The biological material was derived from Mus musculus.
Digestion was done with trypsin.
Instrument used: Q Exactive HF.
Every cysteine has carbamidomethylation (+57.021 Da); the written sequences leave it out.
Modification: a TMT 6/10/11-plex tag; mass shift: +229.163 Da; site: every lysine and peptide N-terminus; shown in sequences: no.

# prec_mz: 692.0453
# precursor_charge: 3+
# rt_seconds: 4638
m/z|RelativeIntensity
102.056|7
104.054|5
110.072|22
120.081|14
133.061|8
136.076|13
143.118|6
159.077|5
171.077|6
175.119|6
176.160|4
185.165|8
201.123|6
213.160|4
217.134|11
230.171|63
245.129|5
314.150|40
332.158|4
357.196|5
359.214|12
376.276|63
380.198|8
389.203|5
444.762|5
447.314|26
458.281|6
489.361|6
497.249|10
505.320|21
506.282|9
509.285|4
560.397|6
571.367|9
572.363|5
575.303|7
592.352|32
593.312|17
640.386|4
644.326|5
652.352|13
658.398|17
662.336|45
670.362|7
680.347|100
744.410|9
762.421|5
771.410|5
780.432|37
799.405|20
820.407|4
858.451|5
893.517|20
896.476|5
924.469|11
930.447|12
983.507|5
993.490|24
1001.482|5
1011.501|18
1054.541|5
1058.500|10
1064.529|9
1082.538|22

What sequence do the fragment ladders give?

Precursor neutral mass is 2073.114 Da (m/z 692.0453, charge state 3+).

y ions: C-terminus first, starting mass water plus a proton (19.018):
y1 376.276: +357.258 = K(+229.16)
y2 505.320: +129.044 = E
y3 592.352: +87.032 = S
y5 780.432: +188.080 = a gap (could be G + M, or S + T, in either order)
y6 893.517: +113.085 = L/I
Going from the last y ion to the whole peptide (MH+): 1180.60 = residues left unassigned

b series, read from the N-terminus, starting from a proton (1.007):
b1 359.214: +358.207 = E with the terminal +229.16
b2 506.282: +147.068 = F
b3 593.312: +87.030 = S
b4 680.347: +87.035 = S
b6 924.469: +244.122 = a gap (could be F + P, or L/I + M, in either order)
b7 1011.501: +87.032 = S
b8 1082.538: +71.037 = A

The complement of y 893.517 lies 99.07 from b 1082.538: V

Reading, N- to C-terminus: EFSS{244.122}SAVL{188.080}SEK (unresolved stretches are given as masses). L stands for leucine or isoleucine, which have the same mass.

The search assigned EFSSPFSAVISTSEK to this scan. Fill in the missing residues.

PF weighs 244.121, for the gap of 244.122.
ST weighs 188.080, for the gap of 188.080.
The peptide's calculated mass is 2073.104 Da.

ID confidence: secure
Ion assignments:
mz,ion
102.056,imm E
120.081,imm F
159.077,int. SA
185.165,int. VI-28
201.123,int. IS
213.160,int. VI
217.134,int. PF-28
230.171,tag ion
245.129,int. PF
359.214,b1
376.276,y1
389.203,int. ISTS
505.320,y2
506.282,b2
575.303,b3-18
592.352,y3
593.312,b3
652.352,a4
662.336,b4-18
680.347,b4
762.421,y5-18
780.432,y5
858.451,y14^2
893.517,y6
896.476,a6
924.469,b6
983.507,a7
993.490,b7-18
1011.501,b7
1054.541,a8
1064.529,b8-18
1082.538,b8